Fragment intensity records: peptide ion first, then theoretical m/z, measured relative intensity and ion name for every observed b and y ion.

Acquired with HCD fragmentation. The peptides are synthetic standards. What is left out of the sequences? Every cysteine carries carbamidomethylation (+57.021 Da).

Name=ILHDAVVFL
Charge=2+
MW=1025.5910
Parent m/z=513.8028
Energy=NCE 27
132.10:0.290 [y1]
279.17:0.700 [y2]
364.23:0.030 [b3]
374.72:0.020 [b7++]
378.24:0.020 [y3]
448.26:0.020 [b8++]
479.26:0.030 [b4]
550.30:0.130 [b5]
649.37:0.520 [b6]
748.44:1.000 [b7]
895.50:0.300 [b8]
END

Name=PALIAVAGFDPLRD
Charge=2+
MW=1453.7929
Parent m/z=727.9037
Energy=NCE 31
169.10:0.550 [b2]
282.18:1.000 [b3]
290.15:0.020 [y2]
395.27:0.250 [b4]
466.30:0.410 [b5]
500.28:0.720 [y4]
565.37:0.150 [b6]
615.31:0.050 [y5]
636.41:0.060 [b7]
693.43:0.020 [b8]
762.38:0.060 [y6]
819.40:0.400 [y7]
890.44:0.530 [y8]
955.52:0.020 [b10]
989.51:0.330 [y9]
1060.54:0.520 [y10]
1173.63:0.200 [y11]
1286.71:0.080 [y12]
1357.75:0.030 [y13]
END

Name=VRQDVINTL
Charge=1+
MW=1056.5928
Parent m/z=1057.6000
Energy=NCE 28
256.18:0.090 [b2]
384.24:0.130 [b3]
499.26:1.000 [b4]
598.33:0.320 [b5]
711.41:0.130 [b6]
825.46:0.230 [b7]
926.51:0.190 [b8]
END

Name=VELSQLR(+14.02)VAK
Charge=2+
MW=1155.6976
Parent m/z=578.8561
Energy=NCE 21
147.11:0.160 [y1]
218.15:0.090 [y2]
229.12:0.340 [b2]
342.20:0.080 [b3]
408.26:0.040 [y7++]
429.23:0.030 [b4]
464.80:1.000 [y8++]
487.34:0.090 [y4]
505.80:0.140 [b9++]
529.32:0.190 [y9++]
600.42:0.100 [y5]
728.48:0.090 [y6]
815.51:0.240 [y7]
928.59:0.270 [y8]
939.56:0.080 [b8]
1010.60:0.260 [b9]
END

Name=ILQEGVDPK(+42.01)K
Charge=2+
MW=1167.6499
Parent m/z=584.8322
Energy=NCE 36
147.11:0.070 [y1]
227.18:0.090 [b2]
317.22:0.220 [y2]
355.23:0.040 [b3]
414.27:1.000 [y3]
484.28:0.010 [b4]
529.30:0.160 [y4]
628.37:0.030 [y5]
685.39:0.190 [y6]
814.43:0.160 [y7]
942.49:0.040 [y8]
1055.57:0.040 [y9]
END

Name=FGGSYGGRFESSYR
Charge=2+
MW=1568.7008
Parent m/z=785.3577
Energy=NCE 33
175.12:1.000 [y1]
205.10:0.419 [b2]
262.12:0.323 [b3]
338.18:0.118 [y2]
349.15:0.194 [b4]
425.21:0.054 [y3]
472.73:0.054 [y7++]
512.25:0.839 [y4]
529.75:0.054 [y9++]
611.29:0.054 [y10++]
641.29:0.161 [y5]
654.80:0.054 [y11++]
683.31:0.043 [y12++]
711.82:0.118 [y13++]
782.36:0.172 [b8]
788.36:0.473 [y6]
1058.47:0.548 [b10]
1145.50:0.054 [b11]
1232.53:0.204 [b12]
1395.60:0.226 [b13]
END

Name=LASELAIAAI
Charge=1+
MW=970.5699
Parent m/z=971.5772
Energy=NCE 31
185.13:0.170 [b2]
203.14:0.060 [y2]
272.16:0.060 [b3]
401.20:0.630 [b4]
514.29:0.380 [b5]
585.32:1.000 [b6]
698.41:0.230 [b7]
769.45:0.120 [b8]
840.48:0.040 [b9]
END

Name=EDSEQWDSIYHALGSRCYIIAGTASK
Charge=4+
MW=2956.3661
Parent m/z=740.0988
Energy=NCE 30
147.11:0.250 [y1]
234.14:0.275 [y2]
245.08:0.250 [b2]
305.18:0.125 [y3]
332.11:0.100 [b3]
406.23:0.025 [y4]
461.15:0.050 [b4]
463.25:0.175 [y5]
534.29:0.200 [y6]
568.97:0.200 [y16+++]
623.32:0.150 [y17+++]
647.37:0.150 [y7]
661.02:0.175 [y18+++]
663.85:0.050 [y12++]
690.03:0.475 [y19+++]
692.36:0.350 [y13++]
728.37:1.000 [y20+++]
748.90:0.475 [y14++]
784.42:0.650 [y15++]
790.40:0.950 [y21+++]
833.08:0.125 [y22+++]
852.95:0.675 [y16++]
934.48:0.725 [y17++]
943.45:0.100 [y25+++]
991.02:0.175 [y18++]
1034.54:0.225 [y19++]
1092.05:0.375 [y20++]
1185.09:0.225 [y21++]
END

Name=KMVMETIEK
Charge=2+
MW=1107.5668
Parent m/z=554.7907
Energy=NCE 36
147.11:0.500 [y1]
260.14:0.059 [b2]
276.16:0.471 [y2]
359.21:0.088 [b3]
389.24:0.353 [y3]
490.29:0.441 [y4]
619.33:0.323 [y5]
720.34:0.235 [b6]
750.37:0.735 [y6]
849.44:1.000 [y7]
962.47:0.088 [b8]
980.48:0.823 [y8]
END

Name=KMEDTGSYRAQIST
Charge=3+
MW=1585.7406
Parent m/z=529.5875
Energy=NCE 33
104.05:0.024 [imm. M]
120.07:0.768 [y1]
207.10:0.244 [y2]
260.14:0.049 [b2]
303.13:0.049 [b5++]
389.19:0.049 [b3]
504.21:0.085 [b4]
534.74:0.049 [b9++]
570.26:0.073 [b10++]
605.26:0.024 [b5]
634.29:1.000 [b11++]
690.83:0.293 [b12++]
734.35:0.098 [b13++]
1267.57:0.024 [b11]
END

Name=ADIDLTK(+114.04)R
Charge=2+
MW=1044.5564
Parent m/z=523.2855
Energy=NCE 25
175.12:0.100 [y1]
187.07:0.220 [b2]
300.16:0.150 [b3]
316.20:0.030 [y4++]
373.71:0.030 [y5++]
415.18:0.360 [b4]
417.26:0.170 [y2]
430.25:0.730 [y6++]
487.77:0.150 [y7++]
518.30:0.710 [y3]
528.27:0.090 [b5]
629.31:0.020 [b6]
631.39:0.480 [y4]
746.42:1.000 [y5]
859.50:0.170 [y6]
871.45:0.010 [b7]
974.53:0.020 [y7]
END

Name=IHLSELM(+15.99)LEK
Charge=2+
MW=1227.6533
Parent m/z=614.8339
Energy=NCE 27
147.11:0.160 [y1]
251.15:0.940 [b2]
276.16:0.030 [y2]
364.23:0.330 [b3]
389.24:0.040 [y3]
536.27:0.040 [y4]
558.29:0.990 [y9++]
580.31:0.020 [b5]
649.36:0.080 [y5]
778.40:0.030 [y6]
840.43:0.080 [b7]
865.43:0.420 [y7]
953.51:0.030 [b8]
978.52:1.000 [y8]
1082.56:0.090 [b9]
END

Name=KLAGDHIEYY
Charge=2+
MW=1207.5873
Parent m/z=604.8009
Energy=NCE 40
182.08:0.667 [y1]
242.19:0.119 [b2]
311.67:0.500 [b6++]
313.22:0.048 [b3]
345.14:0.405 [y2]
368.21:0.119 [b7++]
370.24:0.024 [b4]
432.73:0.238 [b8++]
485.27:0.262 [b5]
622.33:1.000 [b6]
735.41:0.143 [b7]
864.46:0.143 [b8]
967.42:0.024 [y8]
END

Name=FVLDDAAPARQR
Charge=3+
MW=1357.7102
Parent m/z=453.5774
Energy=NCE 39
175.12:0.580 [y1]
247.14:0.150 [b2]
265.66:0.020 [y4++]
303.18:0.080 [y2]
314.19:0.310 [y5++]
349.71:0.150 [y6++]
385.23:1.000 [y7++]
442.74:0.620 [y8++]
500.25:0.280 [y9++]
530.32:0.050 [y4]
556.79:0.610 [y10++]
606.33:0.140 [y11++]
627.37:0.170 [y5]
698.41:0.040 [y6]
769.44:0.040 [y7]
884.47:0.030 [y8]
999.50:0.020 [y9]
END